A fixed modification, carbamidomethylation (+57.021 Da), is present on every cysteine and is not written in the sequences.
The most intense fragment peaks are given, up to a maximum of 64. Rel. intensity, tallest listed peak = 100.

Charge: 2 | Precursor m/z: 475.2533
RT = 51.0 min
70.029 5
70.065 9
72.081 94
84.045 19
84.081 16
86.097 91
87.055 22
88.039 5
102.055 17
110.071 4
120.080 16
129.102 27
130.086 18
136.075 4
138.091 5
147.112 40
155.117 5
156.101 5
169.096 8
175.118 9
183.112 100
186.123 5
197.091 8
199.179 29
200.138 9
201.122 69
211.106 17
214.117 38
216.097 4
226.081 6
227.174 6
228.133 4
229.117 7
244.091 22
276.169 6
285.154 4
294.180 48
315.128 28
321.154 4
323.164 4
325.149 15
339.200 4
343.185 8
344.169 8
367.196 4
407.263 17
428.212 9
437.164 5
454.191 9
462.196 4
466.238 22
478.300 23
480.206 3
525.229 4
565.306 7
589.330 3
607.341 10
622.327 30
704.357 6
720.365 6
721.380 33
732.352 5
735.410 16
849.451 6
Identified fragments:
147.112 y1 +K
294.180 y2 +F
407.263 y3 +L
478.300 y4 +A
607.341 y5 +E
721.380 y6 +N
229.117 b2 +EV
129.102 y1-H2O
130.086 y1-NH3
276.169 y2-H2O
589.330 y5-H2O
704.357 y6-NH3
211.106 b2-H2O
325.149 b3-H2O
454.191 b4-H2O
525.229 b5-H2O
102.055 a1
201.122 a2
186.123 int(VN-CO)
214.117 int(VN)
216.097 int(NE-CO)
226.081 int(NE-H2O)
244.091 int(NE)
315.128 int(NEA)
428.212 int(NEAL)
72.081 immonium V
84.045 immonium E-H2O
84.081 immonium K-NH3
86.097 immonium L/I
87.055 immonium N
120.080 immonium F
Top hit: EVNEALFK - 99%
Molecular formula: C43H68N10O14 | Precursor error: +0.4 ppm | Matched intensity: 67% | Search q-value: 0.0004 | Source protein: Echotoxin-2-like (LOC115571285, A0A671XIL3) | Residues: 117-124 | Organism: Sparus aurata

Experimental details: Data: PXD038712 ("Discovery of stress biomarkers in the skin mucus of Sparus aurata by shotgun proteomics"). Origin (species): Sparus aurata. Sample details: material: skin mucus; treatment: hypoxia. The protease here was trypsin. Which instrument? Q Exactive.